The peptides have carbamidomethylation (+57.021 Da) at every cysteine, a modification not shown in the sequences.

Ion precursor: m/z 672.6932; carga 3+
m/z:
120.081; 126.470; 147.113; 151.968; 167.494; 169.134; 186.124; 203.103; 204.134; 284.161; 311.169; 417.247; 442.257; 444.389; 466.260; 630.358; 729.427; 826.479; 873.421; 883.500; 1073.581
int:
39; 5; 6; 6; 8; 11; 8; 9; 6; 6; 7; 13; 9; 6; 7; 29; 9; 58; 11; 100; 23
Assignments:
147.113 y1
204.134 y2
417.247 y4
630.358 y6
729.427 y7
826.479 y8
883.500 y9
442.257 y9++
203.103 b2
873.421 b8
186.124 y2-H2O
284.161 b3-H2O
120.081 F immonium
Candidates:
- TTVEDVLDFLGPVNVVNGK - 0.99
Chemical formula: C90H146N22O30
Theoretical neutral mass: 2015.0575 Da
Precursor mass error: +0.1 ppm
Matched intensity: 81%
Protein match: Heterogeneous nuclear ribonucleoprotein H2 (LOC113493364, A0A7E5VFN9)
Protein's organism: Trichoplusia ni
Order not shown by the fragments: V3-D8, F9-L10, N14-V15, V16-N17

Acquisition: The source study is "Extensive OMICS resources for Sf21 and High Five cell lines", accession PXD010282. The study's record names Spodoptera frugiperda and Trichoplusia ni. Recorded for this sample: strain: High Five; material: cells; extract: tryptic peptides, high pH reversed-phase prefractionated; method: MaxQuant Andromeda peak list, HCD FTMS. The proteins had been digested by trypsin. Charge deconvolution was applied to those fragments whose charge was readable.